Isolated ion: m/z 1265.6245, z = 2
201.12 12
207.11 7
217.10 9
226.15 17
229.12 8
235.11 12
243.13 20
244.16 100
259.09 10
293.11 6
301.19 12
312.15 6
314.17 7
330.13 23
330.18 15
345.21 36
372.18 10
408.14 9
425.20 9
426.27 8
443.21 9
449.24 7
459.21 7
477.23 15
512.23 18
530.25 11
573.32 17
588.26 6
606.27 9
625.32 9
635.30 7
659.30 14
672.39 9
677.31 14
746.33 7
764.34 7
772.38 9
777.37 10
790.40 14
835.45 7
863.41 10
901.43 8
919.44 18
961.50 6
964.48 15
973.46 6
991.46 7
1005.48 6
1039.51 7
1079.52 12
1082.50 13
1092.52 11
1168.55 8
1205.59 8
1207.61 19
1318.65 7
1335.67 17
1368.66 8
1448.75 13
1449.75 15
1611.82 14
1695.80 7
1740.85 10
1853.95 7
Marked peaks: y(2) (244.16), y(3) (345.21), y(5) (573.32), y(6) (672.39), y(7) (835.45), y(9) (1079.52), y(10) (1207.61), y(11) (1335.67), y(12) (1448.75), y(13) (1611.82), y(14) (1740.85), y(15) (1853.95), b(2) (235.11), b(4) (477.23), b(5) (606.27), b(6) (677.31), b(7) (790.40), b(8) (919.44), b(9) (1082.50), b(14) (1695.80), y(2)-H2O (226.15), y(4)-H2O (426.27), y(11)-NH3 (1318.65), b(2)-H2O (217.10), b(3)-H2O (330.18), b(5)-H2O (588.26), b(6)-H2O (659.30), b(8)-H2O (901.43), a(2) (207.11), a(4) (449.24), internal SL (201.12), internal VE (229.12), internal LE (243.13), internal EE (259.09), internal EY (293.11), internal EAL (314.17), internal EEA (330.13), internal LEE (372.18), internal DEY (408.14), internal LEEA (443.21), internal SLEE (459.21), y(12) iso1 (1449.75)
Matches: {"FSLEEALEYIQKDEYVEVTPK": 0.99}
Theoretical neutral mass: 2529.2527 Da
Share of listed intensity explained: 75%
From protein: Large ribosomal subunit assembly factor BipA (bipA, A5FA32)
Neutral mass: 2529.234 Da
Stretches of unproven order: F1-S2, L3-E4, D13-E14, E17-V18, P20-K21

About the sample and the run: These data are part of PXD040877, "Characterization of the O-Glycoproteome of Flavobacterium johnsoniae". Sample: Flavobacterium johnsoniae UW101. Cleavage enzyme: trypsin. Measurements were performed with Orbitrap Fusion Lumos as the instrument.